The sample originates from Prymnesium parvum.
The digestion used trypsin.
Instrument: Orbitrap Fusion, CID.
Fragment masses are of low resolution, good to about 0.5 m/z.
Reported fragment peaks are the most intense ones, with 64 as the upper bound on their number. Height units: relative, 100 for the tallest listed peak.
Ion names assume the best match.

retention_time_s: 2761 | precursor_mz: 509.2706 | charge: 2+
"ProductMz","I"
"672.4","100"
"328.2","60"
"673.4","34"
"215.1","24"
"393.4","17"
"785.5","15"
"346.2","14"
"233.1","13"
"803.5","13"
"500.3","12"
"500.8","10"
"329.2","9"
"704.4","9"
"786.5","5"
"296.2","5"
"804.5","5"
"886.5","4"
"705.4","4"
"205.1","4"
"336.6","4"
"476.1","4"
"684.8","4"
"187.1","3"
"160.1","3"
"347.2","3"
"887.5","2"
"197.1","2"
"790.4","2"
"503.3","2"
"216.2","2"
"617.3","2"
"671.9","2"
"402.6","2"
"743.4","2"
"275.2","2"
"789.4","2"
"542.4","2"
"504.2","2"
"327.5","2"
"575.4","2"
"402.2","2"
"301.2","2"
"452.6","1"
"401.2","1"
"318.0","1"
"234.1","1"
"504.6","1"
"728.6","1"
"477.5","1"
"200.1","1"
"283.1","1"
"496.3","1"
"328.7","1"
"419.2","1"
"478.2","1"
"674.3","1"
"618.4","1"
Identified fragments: y6 = 476.1, y8 +PV = 672.4, y8++ = 336.6, y9 +I = 785.5, y9++ = 393.4, y10 +T = 886.5, b2 +MT = 233.1, b3 +I = 346.2, b2-H2O = 215.1, b3-H2O = 328.2, a2 = 205.1, precursor-H2O++ = 500.3, y8 13C = 673.4, y9 13C = 786.5, y10 13C = 887.5
Peptide call: MTIPVGSGGAK
Confidence: high
Also possible: n/a
PTMs: none; Formula: C43H76N12O14S; Calculated monoisotopic mass: 1016.5325 Da; Precursor mass error: -5.7 ppm; Intensity explained: 73%; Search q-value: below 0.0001; Observed mass: 1016.527 Da; Order not fixed by the main ion series: P4-V5, G6-K11